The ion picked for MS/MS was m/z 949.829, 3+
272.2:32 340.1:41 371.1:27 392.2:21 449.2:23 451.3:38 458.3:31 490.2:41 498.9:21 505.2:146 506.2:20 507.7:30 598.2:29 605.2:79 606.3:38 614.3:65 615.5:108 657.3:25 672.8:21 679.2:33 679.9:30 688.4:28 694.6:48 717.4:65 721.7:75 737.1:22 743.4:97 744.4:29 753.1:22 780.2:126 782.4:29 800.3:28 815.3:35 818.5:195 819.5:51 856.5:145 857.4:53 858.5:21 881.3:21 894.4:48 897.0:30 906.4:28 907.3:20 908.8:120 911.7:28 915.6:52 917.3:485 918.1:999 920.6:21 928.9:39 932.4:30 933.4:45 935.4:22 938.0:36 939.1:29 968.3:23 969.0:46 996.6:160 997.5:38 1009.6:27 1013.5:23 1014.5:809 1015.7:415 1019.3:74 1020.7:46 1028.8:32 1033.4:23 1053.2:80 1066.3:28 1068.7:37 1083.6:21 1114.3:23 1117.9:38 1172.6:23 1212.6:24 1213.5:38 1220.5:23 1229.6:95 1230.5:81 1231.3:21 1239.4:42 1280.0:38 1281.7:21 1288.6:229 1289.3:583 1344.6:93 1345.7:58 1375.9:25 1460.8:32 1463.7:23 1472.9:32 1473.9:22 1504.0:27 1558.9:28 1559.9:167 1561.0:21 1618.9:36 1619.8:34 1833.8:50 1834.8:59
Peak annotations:
272.2 y2
614.3 y5
743.4 y6
856.5 y7
1229.6 y10
615.5 y10^2
1344.6 y11
672.8 y11^2
1833.8 y15
917.3 y15^2
392.2 b1
505.2 b2
717.4 b4
818.5 b5
1014.5 b7
1618.9 b12
1053.2 b16^2
1288.6 b20^2
908.8 y15-NH3^2 or y15-H2O^2
996.6 b15^2 or b7-H2O
506.2 b2 iso1
744.4 y6 iso1
819.5 b5 iso1
857.4 y7 iso1
1230.5 y10 iso1
1345.7 y11 iso1
1619.8 b12 iso1
1834.8 y15 iso1
Proposed peptide: [+304.2071]-SIPDTPVPTYQDPLYLEDQVPR
Match confidence: 0.99
Elemental formula: C123[13C]7H200N28[15N]2O41
Share of listed intensity explained: 44%
Cleavages seen: 11 of 21
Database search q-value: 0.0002
Source protein: Receptor expression-enhancing protein 4 (Reep4, Q8K072)
Position in protein: 158-179
Measured neutral mass: 2846.465 Da
Order not shown by the fragments: P3-D4, P6-V7, P8-Q11, P13-Y15, D18-V20, P21-R22

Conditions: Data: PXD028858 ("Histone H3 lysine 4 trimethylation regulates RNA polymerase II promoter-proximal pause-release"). Source species: Mus musculus. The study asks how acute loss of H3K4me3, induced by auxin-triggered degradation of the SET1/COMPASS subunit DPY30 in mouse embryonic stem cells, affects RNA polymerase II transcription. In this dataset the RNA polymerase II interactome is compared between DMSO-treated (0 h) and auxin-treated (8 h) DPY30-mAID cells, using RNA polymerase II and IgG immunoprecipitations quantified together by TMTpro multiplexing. Conditions of this sample: strain: E14 embryonic stem cells, DPY30-mAID; material: cells; extract: immunoprecipitate; mixed conditions: vehicle (DMSO) 0 h and auxin 8 h; anti-RNA polymerase II and IgG control pull-downs. Proteins were cut into peptides with trypsin. Instrument: Orbitrap Fusion Lumos (fragmentation by CID). Fragment tolerance: 0.5 m/z.